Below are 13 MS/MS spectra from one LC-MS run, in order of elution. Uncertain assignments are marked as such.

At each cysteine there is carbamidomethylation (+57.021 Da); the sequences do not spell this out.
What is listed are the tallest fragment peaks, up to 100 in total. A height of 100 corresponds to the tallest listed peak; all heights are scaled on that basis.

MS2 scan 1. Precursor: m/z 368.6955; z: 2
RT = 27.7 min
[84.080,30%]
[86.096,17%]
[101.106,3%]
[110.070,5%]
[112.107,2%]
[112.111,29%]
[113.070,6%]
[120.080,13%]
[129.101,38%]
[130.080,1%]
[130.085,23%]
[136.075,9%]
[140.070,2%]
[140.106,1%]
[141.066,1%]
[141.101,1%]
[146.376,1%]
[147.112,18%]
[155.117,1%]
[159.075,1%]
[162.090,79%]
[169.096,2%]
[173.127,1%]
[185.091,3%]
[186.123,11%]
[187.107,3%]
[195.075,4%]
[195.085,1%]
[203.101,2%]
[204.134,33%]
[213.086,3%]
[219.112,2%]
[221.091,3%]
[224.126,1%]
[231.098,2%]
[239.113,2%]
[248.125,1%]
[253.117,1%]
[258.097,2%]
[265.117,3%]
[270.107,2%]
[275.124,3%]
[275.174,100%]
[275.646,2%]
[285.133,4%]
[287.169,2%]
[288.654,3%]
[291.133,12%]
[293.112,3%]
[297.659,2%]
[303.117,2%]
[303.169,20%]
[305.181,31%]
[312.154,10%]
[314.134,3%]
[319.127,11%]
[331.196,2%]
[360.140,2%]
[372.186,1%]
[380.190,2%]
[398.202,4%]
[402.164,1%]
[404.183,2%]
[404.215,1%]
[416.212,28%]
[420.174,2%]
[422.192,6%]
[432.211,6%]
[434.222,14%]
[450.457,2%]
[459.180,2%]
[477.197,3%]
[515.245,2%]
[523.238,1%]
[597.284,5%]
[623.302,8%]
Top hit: unknown

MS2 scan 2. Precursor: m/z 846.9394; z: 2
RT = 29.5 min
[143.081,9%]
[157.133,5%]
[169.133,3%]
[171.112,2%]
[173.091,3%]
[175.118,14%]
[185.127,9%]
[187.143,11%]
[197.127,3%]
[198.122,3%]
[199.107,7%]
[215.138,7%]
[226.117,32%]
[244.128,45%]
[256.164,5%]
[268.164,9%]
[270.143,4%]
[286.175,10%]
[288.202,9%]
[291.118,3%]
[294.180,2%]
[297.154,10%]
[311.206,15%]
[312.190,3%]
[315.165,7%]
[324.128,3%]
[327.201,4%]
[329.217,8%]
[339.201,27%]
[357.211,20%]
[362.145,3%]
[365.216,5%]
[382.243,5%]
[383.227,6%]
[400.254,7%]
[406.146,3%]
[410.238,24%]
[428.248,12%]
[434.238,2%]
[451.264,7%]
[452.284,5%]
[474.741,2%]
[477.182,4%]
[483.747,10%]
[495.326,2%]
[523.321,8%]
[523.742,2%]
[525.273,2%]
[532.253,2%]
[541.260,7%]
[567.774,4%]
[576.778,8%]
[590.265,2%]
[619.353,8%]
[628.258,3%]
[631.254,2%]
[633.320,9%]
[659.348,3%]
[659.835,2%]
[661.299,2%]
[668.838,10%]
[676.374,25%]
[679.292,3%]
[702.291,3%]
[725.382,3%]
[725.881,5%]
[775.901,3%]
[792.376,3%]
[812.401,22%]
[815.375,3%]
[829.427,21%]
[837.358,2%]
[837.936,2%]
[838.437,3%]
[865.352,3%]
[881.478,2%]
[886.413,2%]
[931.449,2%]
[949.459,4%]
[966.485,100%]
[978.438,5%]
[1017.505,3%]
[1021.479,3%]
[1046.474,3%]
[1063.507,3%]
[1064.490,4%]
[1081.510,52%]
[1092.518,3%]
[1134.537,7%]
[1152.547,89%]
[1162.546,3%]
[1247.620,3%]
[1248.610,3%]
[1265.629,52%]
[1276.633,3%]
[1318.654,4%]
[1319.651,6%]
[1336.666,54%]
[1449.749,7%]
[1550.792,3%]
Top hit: VGSIAGCM[Oxidation]VTDGKILR, 0.75; alternatively something else, 0.25
Labelled peaks: 175.118: y1; 288.202: y2; 1265.629: y11; 633.320: y11++; 1336.666: y12; 668.838: y12++; 1449.749: y13; 725.382: y13++; 244.128: b3; 357.211: b4; 428.248: b5; 1247.620: y11-H2O; 1248.610: y11-NH3; 1318.654: y12-H2O; 1319.651: y12-NH3; 659.835: y12-H2O++; 226.117: b3-H2O; 339.201: b4-H2O; 410.238: b5-H2O; 329.217: a4; 400.254: a5; 837.936: p-H2O++; 725.881: y13++ isotope; 838.437: p-H2O++ isotope

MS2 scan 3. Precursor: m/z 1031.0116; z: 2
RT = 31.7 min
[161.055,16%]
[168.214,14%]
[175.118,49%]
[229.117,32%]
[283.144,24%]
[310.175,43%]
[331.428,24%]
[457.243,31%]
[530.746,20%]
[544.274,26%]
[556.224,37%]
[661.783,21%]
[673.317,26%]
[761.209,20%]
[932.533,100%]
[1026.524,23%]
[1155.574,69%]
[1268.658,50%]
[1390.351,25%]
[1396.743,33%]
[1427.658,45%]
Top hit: GIYDSEKLEYEFGNKIR, 0.90
Chemical formula: C93H141N23O30; Bonds covered: 5 of 16
Labelled peaks: 175.118: y1; 1026.524: y8; 1155.574: y9; 1268.658: y10; 1396.743: y11

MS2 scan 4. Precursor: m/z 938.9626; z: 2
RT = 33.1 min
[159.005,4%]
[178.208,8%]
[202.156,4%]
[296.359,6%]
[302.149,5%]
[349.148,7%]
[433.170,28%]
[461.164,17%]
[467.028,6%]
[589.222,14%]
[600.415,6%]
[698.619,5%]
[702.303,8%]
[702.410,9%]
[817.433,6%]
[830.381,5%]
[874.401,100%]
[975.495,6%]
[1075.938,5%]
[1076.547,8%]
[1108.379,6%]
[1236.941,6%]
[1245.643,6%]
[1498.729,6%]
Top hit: none found

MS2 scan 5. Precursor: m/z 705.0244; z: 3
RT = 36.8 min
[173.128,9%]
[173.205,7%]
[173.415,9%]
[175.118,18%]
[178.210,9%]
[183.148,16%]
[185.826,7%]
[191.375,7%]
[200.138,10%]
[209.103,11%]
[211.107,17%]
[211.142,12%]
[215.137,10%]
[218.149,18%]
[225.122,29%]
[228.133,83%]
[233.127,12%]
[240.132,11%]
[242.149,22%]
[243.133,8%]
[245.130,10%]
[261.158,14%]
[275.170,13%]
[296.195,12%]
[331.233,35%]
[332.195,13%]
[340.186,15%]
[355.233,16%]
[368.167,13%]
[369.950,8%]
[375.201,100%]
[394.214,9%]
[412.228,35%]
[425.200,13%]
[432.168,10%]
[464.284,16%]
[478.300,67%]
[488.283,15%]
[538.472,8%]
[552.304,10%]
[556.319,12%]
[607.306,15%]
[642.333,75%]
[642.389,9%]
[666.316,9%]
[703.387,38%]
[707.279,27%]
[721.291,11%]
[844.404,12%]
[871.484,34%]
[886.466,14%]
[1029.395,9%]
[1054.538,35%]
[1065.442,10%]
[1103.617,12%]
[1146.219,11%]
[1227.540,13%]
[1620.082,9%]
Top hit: unidentified

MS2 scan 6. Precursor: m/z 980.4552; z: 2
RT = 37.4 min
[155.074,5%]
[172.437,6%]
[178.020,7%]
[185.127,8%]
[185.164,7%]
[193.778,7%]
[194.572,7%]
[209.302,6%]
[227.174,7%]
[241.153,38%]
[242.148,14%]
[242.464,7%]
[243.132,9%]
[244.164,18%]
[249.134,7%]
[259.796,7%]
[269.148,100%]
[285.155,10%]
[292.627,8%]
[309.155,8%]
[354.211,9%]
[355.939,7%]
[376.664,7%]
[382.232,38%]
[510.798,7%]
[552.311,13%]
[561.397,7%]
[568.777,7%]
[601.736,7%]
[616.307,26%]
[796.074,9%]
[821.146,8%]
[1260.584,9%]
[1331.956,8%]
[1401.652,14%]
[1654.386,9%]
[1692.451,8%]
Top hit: no confident match

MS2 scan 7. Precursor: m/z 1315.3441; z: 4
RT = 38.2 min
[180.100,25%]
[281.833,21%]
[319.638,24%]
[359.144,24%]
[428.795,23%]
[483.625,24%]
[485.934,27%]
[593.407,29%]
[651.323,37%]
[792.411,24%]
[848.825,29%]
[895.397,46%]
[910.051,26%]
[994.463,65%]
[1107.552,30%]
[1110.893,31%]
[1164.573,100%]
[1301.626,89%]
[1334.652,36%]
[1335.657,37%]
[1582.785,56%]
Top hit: no reliable match

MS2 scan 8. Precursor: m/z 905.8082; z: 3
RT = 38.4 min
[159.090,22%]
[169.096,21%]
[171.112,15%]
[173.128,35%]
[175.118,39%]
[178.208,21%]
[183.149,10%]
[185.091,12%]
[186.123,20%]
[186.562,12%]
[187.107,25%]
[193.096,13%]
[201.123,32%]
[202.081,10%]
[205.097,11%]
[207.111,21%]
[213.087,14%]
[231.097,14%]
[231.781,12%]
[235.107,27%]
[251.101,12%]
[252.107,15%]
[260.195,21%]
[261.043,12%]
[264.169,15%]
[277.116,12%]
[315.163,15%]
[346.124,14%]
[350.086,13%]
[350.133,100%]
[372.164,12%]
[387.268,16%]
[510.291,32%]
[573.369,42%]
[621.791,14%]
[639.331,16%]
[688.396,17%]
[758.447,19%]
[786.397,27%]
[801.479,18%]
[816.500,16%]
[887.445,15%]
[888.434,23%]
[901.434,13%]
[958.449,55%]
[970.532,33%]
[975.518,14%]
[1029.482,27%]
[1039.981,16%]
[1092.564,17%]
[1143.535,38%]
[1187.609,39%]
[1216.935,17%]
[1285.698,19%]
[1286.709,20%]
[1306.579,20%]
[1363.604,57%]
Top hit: SLNSLMEEVNGKKEQNLIDTLAIR, 0.90
Chemical formula: C115H199N33O40S; Bonds covered: 8 of 23
Labelled peaks: 175.118: y1; 573.369: y5; 688.396: y6; 801.479: y7; 1285.698: y11; 201.123: b2; 315.163: b3; 901.434: b16++; 1092.564: y19-NH3++; 173.128: a2; 1286.709: y11 isotope

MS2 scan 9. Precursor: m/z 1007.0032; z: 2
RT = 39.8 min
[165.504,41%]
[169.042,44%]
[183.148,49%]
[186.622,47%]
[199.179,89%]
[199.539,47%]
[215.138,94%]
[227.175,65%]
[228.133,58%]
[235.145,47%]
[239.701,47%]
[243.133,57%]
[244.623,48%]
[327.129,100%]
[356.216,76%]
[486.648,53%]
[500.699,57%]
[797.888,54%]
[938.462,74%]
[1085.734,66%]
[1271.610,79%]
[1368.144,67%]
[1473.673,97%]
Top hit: LIELASDGLYYTQEEIR, 0.80; alternatively something else, 0.20
Labelled peaks: 938.462: y7; 1271.610: y10; 1473.673: y12; 227.175: b2; 356.216: b3; 199.179: a2

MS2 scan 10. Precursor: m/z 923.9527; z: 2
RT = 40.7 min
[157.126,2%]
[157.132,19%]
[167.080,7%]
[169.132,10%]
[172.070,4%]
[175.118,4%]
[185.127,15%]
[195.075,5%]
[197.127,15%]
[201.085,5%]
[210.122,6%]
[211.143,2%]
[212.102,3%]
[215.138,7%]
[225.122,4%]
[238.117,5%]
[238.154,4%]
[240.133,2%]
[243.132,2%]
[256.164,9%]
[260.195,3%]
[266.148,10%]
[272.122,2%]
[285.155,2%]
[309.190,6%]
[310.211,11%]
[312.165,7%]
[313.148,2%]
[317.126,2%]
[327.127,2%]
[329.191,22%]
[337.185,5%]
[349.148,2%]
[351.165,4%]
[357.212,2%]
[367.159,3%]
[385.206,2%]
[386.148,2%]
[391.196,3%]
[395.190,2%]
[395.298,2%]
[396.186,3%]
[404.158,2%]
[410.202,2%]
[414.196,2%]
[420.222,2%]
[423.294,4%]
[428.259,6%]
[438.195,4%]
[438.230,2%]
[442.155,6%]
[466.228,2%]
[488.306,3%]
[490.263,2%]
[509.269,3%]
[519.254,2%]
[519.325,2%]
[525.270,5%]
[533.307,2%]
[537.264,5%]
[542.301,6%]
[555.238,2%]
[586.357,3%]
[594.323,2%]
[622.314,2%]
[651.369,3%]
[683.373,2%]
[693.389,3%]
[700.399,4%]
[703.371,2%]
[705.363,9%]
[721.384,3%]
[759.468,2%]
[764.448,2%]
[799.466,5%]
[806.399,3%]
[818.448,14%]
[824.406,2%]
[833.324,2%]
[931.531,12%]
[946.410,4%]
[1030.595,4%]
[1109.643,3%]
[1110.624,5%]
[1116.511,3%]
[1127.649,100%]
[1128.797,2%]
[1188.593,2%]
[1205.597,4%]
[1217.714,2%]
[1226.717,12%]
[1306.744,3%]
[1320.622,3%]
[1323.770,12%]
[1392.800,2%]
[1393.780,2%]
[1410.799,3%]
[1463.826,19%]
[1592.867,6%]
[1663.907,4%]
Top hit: ELGNIDPNDDLYLDIK, 0.90
Chemical formula: C81H127N19O30; Bonds covered: 8 of 15
Labelled peaks: 260.195: y2; 488.306: y4; 651.369: y5; 764.448: y6; 1205.597: y10; 1320.622: y11; 243.132: b2; 414.196: b4; 357.212: y3-H2O; 225.122: b2-H2O; 396.186: b4-H2O; 509.269: b5-H2O; 215.138: a2

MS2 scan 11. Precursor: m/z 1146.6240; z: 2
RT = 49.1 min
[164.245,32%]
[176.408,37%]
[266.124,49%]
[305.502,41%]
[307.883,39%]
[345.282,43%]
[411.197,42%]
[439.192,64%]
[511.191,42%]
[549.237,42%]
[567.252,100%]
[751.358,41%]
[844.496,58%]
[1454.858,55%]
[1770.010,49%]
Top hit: ETAHQIGTPLSSLIGWVEILK, 0.60; alternatively something else, 0.40
Labelled peaks: 844.496: y7; 1454.858: y13; 439.192: b4; 567.252: b5; 549.237: b5-H2O; 411.197: a4; 266.124: internal-HQ

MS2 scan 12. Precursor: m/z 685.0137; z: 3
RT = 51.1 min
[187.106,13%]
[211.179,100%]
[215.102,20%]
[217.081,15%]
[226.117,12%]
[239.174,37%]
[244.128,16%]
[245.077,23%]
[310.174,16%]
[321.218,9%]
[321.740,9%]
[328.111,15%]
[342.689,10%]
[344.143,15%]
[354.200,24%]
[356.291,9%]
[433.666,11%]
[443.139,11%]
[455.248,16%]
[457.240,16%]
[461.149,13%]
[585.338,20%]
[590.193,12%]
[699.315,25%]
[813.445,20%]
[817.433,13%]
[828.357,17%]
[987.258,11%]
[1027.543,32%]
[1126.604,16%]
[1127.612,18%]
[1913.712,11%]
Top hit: no peptide assigned

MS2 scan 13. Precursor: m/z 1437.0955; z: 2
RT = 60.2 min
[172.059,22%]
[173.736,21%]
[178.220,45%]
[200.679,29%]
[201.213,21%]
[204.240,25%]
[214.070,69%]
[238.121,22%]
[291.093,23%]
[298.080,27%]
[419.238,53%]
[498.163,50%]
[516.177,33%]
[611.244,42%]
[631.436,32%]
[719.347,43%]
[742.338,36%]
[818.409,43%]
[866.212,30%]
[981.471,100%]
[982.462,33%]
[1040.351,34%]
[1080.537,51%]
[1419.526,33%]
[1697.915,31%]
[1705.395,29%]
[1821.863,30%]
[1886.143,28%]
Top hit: no peptide assigned

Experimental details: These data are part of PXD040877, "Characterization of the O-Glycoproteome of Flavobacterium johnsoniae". The origin of the sample is Flavobacterium johnsoniae UW101. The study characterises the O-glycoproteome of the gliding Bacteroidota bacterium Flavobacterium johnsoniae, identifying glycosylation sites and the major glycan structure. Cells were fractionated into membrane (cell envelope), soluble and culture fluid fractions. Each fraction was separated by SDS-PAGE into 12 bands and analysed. Cleavage enzyme: trypsin. Run on Orbitrap Fusion Lumos.